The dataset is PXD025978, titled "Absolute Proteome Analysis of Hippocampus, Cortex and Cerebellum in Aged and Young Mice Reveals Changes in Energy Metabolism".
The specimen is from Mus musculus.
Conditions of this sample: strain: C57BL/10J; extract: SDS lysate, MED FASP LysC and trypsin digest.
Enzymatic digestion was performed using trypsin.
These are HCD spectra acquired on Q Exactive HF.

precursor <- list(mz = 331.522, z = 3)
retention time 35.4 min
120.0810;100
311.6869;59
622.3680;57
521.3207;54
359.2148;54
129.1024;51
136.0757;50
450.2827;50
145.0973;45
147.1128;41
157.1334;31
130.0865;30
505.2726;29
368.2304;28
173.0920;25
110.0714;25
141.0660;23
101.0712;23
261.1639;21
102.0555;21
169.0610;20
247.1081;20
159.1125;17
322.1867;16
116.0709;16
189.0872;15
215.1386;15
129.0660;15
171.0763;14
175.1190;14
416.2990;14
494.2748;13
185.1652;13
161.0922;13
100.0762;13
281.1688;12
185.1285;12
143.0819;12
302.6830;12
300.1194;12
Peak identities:
- y1+ +K, 147.1128
- y3+ +FR, 450.2827
- y4+ +A, 521.3207
- y4++, 261.1639
- y5+ +T, 622.3680
- y5++, 311.6869
- y6++ +L, 368.2304
- y1-H2O+, 129.1024
- y1-NH3+, 130.0865
- y5-H2O++, 302.6830
- b2-H2O+, 169.0610
- a1+, 102.0555
- internal GA-CO, 101.0712
- internal GA, 129.0660
- internal TA-CO, 145.0973
- internal AL-CO, 157.1334
- internal TA, 173.0920
- internal AL, 185.1285
- internal LT, 215.1386
- Imm-F, 120.0810
Hits:
#1 EGALTAFRK - 0.99
Chemical formula: C44H73N13O13; Theoretical neutral mass: 991.5451 Da; Bonds covered: 5 of 8; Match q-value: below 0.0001; Source protein: 26S proteasome non-ATPase regulatory subunit 6 (Psmd6, Q99JI4); Residues: 118-126; Species: Mus musculus; Residues the ladder does not order: E1-A3, F7-R8